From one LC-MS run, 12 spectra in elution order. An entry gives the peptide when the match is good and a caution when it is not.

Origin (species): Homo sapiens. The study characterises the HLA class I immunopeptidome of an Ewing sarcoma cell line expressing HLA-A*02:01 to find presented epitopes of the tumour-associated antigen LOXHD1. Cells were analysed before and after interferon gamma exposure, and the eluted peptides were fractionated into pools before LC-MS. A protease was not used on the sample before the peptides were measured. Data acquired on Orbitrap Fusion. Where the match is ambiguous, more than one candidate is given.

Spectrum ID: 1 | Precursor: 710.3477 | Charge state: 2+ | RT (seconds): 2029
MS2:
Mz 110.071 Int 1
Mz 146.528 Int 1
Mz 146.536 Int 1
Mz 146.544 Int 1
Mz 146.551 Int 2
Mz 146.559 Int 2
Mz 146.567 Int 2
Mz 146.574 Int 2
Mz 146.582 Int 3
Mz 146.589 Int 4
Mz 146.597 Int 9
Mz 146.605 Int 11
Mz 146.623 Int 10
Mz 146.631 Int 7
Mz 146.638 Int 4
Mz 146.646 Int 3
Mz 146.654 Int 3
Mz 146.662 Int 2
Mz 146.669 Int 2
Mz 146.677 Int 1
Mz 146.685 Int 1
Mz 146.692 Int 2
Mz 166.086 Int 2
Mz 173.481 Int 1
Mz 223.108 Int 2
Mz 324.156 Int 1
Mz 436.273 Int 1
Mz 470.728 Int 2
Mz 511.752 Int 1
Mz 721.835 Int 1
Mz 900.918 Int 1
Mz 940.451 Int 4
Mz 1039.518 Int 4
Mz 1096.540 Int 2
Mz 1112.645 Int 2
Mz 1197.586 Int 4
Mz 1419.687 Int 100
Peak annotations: 166.09 y1, 223.11 y2, 324.16 y3, 940.45 b9, 470.73 b9++, 1039.52 b10, 1096.54 b11, 1197.59 b12, 511.75 b10-NH3++, 1419.69 precursor, 110.07 imm. H
Interpretation: KLHDSSGSQVGTGF - 90%
Modifications: none
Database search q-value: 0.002
Source protein: E3 SUMO-protein ligase RanBP2 (RANBP2, P49792)
Taxon: Homo sapiens

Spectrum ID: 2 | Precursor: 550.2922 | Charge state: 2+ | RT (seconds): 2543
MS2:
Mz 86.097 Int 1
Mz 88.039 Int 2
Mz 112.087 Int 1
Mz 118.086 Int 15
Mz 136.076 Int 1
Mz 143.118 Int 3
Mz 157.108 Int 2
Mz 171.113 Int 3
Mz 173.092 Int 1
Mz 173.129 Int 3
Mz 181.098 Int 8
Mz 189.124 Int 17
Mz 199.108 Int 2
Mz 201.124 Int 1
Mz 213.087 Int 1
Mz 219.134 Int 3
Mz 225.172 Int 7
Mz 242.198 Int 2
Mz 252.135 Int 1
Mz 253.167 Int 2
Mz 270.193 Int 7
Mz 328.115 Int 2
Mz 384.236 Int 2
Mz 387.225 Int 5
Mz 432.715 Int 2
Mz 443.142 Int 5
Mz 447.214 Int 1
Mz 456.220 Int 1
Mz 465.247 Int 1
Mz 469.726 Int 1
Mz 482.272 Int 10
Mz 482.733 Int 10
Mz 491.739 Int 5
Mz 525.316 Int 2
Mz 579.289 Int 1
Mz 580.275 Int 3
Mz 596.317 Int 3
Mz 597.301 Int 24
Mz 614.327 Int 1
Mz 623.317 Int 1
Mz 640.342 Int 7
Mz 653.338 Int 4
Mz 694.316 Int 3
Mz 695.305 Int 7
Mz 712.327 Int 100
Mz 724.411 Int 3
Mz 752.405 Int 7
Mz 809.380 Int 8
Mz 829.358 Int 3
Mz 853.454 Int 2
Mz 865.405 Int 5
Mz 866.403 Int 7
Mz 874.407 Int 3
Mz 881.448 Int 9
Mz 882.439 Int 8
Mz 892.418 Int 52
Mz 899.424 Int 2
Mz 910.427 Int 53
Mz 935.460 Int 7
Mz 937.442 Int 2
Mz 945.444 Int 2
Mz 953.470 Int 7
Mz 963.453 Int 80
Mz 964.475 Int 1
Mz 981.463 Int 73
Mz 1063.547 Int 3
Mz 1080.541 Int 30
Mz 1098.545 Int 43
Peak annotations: 118.09 y1, 219.13 y2, 270.19 b2, 384.24 b3, 596.32 b5, 653.34 b6, 752.41 b7, 881.45 b8, 201.12 y2-H2O, 253.17 b2-NH3, 579.29 b5-NH3, 432.72 b8-NH3++, 242.20 a2, 724.41 a7, 853.45 a8, 86.10 imm. L/I, 88.04 imm. D, 112.09 imm. R-NH3
Interpretation: RLNPDGVETV - 90%
Modifications: none
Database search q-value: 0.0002
Source protein: Microtubule-actin cross-linking factor 1, isoforms 6/7 (MACF1, O94854)
Taxon: Homo sapiens
Another precursor seems to contribute: RLPDDDPTAV/2 at m/z 549.78, with 189.12 y2, 387.23 y4, 482.27 b4, 597.30 b5, 712.33 b6, 809.38 b7, 829.36 y8, 910.43 b8, 981.46 b9

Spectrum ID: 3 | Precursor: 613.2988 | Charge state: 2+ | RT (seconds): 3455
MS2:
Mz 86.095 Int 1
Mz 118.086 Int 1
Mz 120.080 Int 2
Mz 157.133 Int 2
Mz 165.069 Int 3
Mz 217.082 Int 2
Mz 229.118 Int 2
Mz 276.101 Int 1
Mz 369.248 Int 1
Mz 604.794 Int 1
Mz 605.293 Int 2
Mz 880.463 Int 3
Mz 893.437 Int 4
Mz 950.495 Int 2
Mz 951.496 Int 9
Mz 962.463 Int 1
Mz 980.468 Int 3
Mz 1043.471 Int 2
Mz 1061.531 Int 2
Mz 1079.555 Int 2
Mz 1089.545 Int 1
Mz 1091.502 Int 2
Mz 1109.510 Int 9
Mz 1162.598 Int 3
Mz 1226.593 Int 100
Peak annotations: 118.09 y1, 950.50 y8, 276.10 b2, 229.12 y2-H2O, 1061.53 y9-NH3, 1091.50 b9-NH3, 604.79 precursor-NH3++, 86.10 imm. L/I, 120.08 imm. F
Interpretation: M(ox)QAERIFSEV - 60%

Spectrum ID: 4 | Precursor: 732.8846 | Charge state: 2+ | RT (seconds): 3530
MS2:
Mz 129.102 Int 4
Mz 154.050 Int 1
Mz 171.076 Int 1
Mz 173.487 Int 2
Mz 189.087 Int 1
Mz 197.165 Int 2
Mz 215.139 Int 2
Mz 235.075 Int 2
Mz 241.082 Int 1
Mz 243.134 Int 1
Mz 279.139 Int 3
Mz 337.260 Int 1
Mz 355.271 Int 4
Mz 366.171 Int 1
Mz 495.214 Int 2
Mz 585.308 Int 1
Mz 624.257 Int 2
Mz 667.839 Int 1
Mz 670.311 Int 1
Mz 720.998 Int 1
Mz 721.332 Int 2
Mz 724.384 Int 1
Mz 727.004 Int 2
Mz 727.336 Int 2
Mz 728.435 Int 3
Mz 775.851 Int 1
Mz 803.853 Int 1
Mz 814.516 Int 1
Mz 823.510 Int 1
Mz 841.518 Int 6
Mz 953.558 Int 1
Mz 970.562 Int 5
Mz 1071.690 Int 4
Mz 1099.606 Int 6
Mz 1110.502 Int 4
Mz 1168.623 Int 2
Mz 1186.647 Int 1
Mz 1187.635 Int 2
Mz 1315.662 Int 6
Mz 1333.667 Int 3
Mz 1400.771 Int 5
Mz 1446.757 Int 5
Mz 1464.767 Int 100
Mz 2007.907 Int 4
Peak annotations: 279.14 y2, 366.17 y3, 495.21 y4, 624.26 y5, 1110.50 y10, 355.27 b3, 728.44 b7, 841.52 b8, 970.56 b9, 1099.61 b10, 1186.65 b11, 1333.67 b12, 215.14 y2-CH4SO, 337.26 b3-H2O, 823.51 b8-H2O, 1168.62 b11-H2O, 585.31 b11-NH3++, 1315.66 b12-H2O, 1464.77 precursor
Interpretation: KLISQGTIEESM(ox)L - 99%
Modifications: oxidation on M12
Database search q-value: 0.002
Source protein: SWI/SNF-related matrix-associated actin-dependent regulator of chromatin subfamily A containing DEAD/H box 1 (SMARCAD1, Q9H4L7)
Taxon: Homo sapiens

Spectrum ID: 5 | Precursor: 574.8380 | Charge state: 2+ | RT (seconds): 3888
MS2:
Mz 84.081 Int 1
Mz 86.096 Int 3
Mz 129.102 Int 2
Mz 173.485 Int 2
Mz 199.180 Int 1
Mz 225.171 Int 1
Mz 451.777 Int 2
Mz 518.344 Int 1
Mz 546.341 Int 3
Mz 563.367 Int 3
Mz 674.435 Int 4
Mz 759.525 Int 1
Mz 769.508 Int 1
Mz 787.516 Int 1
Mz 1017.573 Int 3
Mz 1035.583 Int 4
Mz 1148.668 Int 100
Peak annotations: 546.34 b4, 674.44 b5, 787.52 b6, 451.78 b7++, 1017.57 b8, 769.51 b6-H2O, 518.34 a4, 759.53 a6, 1148.67 precursor, 84.08 imm. K-NH3, 86.10 imm. L/I
Interpretation: RILYKLDDL - 90%
Modifications: none
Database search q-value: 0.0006
Source protein: Splicing factor 3B subunit 1 (SF3B1, O75533)
Taxon: Homo sapiens

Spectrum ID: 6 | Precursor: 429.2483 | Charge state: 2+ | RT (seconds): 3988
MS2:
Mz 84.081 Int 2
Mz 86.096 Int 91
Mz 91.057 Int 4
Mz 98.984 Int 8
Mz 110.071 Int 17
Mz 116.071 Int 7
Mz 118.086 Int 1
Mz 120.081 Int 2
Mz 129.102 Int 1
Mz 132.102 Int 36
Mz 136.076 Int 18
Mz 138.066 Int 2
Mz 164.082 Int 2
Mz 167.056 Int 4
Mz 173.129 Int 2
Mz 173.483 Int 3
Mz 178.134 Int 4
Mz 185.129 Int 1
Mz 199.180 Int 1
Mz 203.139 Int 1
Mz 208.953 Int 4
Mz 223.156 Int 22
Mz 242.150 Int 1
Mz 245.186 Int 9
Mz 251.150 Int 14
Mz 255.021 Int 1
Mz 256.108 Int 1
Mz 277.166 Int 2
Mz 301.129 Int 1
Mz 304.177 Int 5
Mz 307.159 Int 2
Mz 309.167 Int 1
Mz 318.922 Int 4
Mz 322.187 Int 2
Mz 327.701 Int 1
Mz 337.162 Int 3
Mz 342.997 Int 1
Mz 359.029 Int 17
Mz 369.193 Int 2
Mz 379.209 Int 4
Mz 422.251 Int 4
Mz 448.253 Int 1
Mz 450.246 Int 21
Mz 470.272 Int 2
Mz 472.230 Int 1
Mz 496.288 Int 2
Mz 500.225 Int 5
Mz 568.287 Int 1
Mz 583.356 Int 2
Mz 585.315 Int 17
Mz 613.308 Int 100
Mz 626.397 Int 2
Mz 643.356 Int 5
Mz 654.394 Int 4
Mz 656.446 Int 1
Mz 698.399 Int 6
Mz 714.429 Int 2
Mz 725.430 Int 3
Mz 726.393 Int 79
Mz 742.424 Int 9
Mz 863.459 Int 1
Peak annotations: 132.10 y1, 245.19 y2, 251.15 b2, 322.19 b3, 379.21 b4, 450.25 b5, 613.31 b6, 307.16 b6++, 726.39 b7, 304.18 b3-H2O, 223.16 a2, 422.25 a5, 585.32 a6, 698.40 a7, 185.13 int IA, 242.15 int IAG, 86.10 imm. L/I, 110.07 imm. H, 136.08 imm. Y
Interpretation: HIAGAYLL - 99%
Modifications: none
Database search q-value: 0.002

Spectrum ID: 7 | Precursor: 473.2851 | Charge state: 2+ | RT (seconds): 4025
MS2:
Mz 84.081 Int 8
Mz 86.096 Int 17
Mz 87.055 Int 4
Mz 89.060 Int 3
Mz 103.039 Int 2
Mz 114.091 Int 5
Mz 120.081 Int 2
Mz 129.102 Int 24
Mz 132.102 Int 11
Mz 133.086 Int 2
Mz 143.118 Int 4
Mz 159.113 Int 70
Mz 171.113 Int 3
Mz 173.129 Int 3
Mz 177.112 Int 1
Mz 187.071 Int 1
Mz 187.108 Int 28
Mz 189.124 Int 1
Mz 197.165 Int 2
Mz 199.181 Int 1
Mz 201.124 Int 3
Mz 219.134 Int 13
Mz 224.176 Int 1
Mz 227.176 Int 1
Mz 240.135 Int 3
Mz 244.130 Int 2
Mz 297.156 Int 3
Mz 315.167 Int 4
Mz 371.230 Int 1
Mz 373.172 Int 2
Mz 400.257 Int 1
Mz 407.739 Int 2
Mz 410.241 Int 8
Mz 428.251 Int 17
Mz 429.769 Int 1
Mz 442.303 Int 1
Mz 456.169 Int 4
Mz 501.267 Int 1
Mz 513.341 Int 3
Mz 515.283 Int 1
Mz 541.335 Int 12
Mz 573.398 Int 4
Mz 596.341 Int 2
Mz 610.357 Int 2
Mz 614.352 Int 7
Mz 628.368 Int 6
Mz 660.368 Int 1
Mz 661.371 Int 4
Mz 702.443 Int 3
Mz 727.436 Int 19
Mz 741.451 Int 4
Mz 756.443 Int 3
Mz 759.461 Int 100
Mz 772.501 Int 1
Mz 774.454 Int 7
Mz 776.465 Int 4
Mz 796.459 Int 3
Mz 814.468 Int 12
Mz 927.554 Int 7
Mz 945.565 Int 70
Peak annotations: 132.10 y1, 219.13 y2, 573.40 y5, 702.44 y6, 759.46 y7, 429.77 y8++, 187.11 b2, 244.13 b3, 373.17 b4, 501.27 b5, 614.35 b6, 727.44 b7, 814.47 b8, 407.74 b8++, 114.09 y1-H2O, 201.12 y2-H2O, 741.45 y7-H2O, 371.23 y7-H2O++, 596.34 b6-H2O, 796.46 b8-H2O, 159.11 a2, 945.57 precursor, 187.07 int GE, 199.18 int IL-CO, 227.18 int IL, 297.16 int GEK-H2O, 315.17 int GEK, 428.25 int GEKI, 442.30 int KILS, 84.08 imm. K-NH3, 86.10 imm. L/I
Interpretation: SVGEKILSL - 99%
Modifications: none
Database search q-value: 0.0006
Source protein: RISC-loading complex subunit TARBP2 (TARBP2, Q15633)
Taxon: Homo sapiens

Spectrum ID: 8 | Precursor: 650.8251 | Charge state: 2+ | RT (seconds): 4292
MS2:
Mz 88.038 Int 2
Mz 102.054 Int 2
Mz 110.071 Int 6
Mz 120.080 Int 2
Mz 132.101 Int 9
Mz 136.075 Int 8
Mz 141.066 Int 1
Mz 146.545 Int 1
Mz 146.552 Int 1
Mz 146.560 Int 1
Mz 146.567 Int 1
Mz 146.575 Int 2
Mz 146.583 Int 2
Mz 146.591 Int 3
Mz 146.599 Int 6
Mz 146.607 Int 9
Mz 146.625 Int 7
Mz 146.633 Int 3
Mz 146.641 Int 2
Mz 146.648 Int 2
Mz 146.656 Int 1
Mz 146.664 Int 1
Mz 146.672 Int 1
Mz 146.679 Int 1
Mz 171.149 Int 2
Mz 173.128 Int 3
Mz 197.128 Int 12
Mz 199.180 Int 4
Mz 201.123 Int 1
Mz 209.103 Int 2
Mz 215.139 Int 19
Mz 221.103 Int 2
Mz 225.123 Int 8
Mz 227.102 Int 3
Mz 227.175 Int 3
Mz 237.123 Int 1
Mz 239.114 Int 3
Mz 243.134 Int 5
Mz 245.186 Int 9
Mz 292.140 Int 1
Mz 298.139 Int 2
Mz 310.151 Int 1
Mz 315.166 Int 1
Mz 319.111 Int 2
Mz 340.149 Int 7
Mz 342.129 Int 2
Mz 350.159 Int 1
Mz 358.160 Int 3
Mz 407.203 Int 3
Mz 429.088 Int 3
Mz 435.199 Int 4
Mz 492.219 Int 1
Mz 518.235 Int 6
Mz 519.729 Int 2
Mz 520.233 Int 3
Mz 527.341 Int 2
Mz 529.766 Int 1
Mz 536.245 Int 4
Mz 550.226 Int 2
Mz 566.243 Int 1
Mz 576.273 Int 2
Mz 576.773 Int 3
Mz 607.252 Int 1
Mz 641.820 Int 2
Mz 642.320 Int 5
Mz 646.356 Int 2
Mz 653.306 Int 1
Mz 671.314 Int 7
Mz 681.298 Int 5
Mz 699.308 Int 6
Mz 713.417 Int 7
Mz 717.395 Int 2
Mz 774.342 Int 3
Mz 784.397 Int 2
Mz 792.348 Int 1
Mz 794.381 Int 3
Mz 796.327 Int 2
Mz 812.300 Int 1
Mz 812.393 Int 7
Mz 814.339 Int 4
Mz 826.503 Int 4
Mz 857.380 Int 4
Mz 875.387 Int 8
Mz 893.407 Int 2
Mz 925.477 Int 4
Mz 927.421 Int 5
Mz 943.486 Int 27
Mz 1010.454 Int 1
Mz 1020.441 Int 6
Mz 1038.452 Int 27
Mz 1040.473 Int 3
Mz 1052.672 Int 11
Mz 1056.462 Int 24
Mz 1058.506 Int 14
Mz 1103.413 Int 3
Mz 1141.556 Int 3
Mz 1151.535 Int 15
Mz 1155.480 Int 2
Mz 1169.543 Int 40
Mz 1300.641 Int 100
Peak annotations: 132.10 y1, 245.19 y2, 646.36 y5, 717.40 y6, 943.49 y8, 1058.51 y9, 529.77 y9++, 243.13 b2, 358.16 b3, 792.35 b7, 893.41 b8, 1056.46 b9, 1169.54 b10, 227.18 y2-H2O, 925.48 y8-H2O, 225.12 b2-H2O, 340.15 b3-H2O, 566.24 b5-H2O, 774.34 b7-H2O, 875.39 b8-H2O, 1038.45 b9-H2O, 519.73 b9-H2O++, 1151.54 b10-H2O, 576.27 b10-H2O++, 102.05 a1, 215.14 a2, 1141.56 a10, 641.82 precursor-H2O++, 1300.64 precursor, 209.10 int AH, 221.10 int HT-H2O, 227.10 int PE, 239.11 int HT, 292.14 int AHT-H2O, 298.14 int PEA, 310.15 int AHT, 342.13 int DPE, 435.20 int PEAH, 536.25 int PEAHT, 699.31 int PEAHTY, 88.04 imm. D, 110.07 imm. H, 136.08 imm. Y
Interpretation: ELDPEAHTYIL - 99%
Modifications: none
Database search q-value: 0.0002
Source protein: Melanoma-associated antigen E1 (MAGEE1, Q9HCI5)
Taxon: Homo sapiens

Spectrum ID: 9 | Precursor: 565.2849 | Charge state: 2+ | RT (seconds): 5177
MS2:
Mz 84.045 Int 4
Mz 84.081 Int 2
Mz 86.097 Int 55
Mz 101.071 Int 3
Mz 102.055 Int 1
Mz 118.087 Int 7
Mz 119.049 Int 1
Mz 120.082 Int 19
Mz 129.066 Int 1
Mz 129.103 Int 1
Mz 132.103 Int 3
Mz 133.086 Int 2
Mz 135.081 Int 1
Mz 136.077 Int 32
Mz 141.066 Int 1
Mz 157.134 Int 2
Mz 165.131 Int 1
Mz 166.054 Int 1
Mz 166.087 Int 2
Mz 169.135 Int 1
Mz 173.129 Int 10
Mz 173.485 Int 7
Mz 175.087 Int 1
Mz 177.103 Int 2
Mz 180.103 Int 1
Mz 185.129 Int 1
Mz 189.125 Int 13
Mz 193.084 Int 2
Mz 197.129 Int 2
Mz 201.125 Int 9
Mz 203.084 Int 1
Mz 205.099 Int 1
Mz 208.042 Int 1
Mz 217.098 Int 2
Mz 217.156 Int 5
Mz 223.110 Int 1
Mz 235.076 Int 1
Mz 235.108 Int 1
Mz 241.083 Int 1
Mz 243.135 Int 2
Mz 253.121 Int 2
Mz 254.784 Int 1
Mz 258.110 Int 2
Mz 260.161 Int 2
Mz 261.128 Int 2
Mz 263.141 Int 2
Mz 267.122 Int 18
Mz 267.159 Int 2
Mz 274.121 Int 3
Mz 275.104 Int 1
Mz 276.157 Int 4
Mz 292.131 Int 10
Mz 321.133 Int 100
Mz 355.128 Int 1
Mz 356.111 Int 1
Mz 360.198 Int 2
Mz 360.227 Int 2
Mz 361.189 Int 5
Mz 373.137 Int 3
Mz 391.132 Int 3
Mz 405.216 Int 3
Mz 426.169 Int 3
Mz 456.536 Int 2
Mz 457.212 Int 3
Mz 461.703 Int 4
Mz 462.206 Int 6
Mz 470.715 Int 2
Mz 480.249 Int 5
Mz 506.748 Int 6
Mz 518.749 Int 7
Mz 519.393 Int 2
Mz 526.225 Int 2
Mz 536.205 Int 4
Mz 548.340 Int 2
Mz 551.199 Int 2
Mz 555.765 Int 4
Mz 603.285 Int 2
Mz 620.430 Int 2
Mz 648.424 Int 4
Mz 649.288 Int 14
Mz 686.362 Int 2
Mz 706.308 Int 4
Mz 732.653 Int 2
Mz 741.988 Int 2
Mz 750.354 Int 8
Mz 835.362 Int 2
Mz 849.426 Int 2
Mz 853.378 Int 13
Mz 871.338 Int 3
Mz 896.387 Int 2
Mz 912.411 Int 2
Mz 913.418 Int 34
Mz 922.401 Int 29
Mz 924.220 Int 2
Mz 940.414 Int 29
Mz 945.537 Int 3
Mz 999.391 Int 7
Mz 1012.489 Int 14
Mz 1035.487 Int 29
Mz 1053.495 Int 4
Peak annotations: 118.09 y1, 217.16 y2, 360.20 b3, 603.29 b5, 750.35 b6, 913.42 b7, 1012.49 b8, 849.43 b7-CH4SO, 896.39 b7-NH3, 391.13 int M(ox)QD, 426.17 int DFY, 84.05 imm. Q-NH3, 86.10 imm. L/I, 101.07 imm. Q, 120.08 imm. F, 136.08 imm. Y
Interpretation: VLM(ox)QDFYVV - 98%
Modifications: oxidation on M3
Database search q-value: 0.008

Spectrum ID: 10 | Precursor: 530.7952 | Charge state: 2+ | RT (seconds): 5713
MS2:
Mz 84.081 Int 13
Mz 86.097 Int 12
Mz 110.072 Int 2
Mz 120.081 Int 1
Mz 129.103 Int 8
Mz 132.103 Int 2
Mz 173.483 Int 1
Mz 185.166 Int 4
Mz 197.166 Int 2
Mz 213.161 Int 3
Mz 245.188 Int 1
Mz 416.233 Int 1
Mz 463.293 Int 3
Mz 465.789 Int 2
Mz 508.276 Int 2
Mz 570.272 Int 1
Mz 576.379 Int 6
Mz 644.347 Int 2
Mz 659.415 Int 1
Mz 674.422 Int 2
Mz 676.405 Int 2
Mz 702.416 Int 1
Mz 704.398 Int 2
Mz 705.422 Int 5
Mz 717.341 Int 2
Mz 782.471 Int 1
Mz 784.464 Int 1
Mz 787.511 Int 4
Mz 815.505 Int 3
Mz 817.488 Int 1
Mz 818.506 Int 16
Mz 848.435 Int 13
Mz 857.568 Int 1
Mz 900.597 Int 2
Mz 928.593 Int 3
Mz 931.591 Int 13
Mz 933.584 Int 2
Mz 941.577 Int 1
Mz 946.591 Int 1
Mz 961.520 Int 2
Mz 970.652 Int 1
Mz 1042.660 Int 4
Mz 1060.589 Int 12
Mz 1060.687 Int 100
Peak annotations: 132.10 y1, 416.23 y3, 644.35 y5, 848.44 y7, 961.52 y8, 213.16 b2, 185.17 a2, 1060.59 precursor, 86.10 imm. L/I, 110.07 imm. H, 120.08 imm. F
Interpretation: VLGFVEHFL - 99%
Modifications: none
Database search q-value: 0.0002
Source protein: Menin (MEN1, O00255)
Taxon: Homo sapiens

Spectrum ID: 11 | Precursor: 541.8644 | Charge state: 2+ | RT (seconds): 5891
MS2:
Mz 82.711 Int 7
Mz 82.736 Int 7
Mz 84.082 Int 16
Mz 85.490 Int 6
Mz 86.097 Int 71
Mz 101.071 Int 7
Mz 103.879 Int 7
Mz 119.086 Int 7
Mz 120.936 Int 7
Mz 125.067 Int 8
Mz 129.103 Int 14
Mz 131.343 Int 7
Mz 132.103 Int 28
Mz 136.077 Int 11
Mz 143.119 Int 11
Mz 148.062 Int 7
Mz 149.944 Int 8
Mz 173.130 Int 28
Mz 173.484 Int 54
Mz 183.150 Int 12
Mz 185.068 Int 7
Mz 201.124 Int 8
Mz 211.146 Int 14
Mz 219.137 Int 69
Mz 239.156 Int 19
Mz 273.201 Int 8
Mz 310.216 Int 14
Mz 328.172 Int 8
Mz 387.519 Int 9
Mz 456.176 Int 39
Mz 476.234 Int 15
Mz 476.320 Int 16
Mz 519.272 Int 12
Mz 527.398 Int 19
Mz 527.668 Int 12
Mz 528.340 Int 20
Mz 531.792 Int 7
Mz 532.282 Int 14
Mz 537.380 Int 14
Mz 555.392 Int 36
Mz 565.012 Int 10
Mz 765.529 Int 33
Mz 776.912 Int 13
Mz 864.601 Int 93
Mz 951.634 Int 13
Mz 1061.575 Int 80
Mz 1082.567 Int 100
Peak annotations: 132.10 y1, 219.14 y2, 528.34 y5, 555.39 b5, 765.53 b7, 864.60 b8, 951.63 b9, 476.32 b9++, 201.12 y2-H2O, 537.38 b5-H2O, 527.40 a5, 310.22 int PLV, 84.08 imm. K-NH3, 86.10 imm. L/I
Interpretation: KLLSIPLVSL - 90%
Modifications: none
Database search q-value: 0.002
Source protein: YjeF N-terminal domain-containing protein 3 (YJEFN3, A6XGL0)
Taxon: Homo sapiens

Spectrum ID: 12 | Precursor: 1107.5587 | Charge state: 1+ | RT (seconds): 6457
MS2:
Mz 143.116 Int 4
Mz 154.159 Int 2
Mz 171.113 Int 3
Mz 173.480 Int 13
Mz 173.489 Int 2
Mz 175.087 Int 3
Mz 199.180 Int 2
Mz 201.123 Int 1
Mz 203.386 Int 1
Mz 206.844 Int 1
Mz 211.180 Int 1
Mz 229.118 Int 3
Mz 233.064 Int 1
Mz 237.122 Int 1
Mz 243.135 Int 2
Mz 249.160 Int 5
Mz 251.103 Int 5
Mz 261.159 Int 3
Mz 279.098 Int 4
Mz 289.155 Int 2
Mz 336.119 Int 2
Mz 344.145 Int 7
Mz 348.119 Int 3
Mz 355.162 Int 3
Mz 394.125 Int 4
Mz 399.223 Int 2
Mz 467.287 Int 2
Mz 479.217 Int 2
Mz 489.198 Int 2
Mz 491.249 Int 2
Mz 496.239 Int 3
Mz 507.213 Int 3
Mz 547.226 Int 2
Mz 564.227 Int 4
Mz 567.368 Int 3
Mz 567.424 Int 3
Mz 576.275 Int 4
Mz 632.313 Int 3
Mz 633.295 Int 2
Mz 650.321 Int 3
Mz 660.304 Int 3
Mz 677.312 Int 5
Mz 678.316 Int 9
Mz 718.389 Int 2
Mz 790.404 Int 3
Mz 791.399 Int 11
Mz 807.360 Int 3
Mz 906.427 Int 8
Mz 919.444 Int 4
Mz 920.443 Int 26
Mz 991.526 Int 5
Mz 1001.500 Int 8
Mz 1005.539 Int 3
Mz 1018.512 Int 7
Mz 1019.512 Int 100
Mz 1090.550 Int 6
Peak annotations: 171.11 b2, 399.22 b4, 677.31 b6, 790.40 b7, 919.44 b8, 1018.51 b9, 496.24 b5-H2O, 143.12 a2, 1090.55 precursor-NH3
Interpretation: GLLDDYLEVA - 90%
Modifications: none
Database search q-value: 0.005
Source protein: Cyclic AMP-dependent transcription factor ATF-4 (ATF4, P18848)
Taxon: Homo sapiens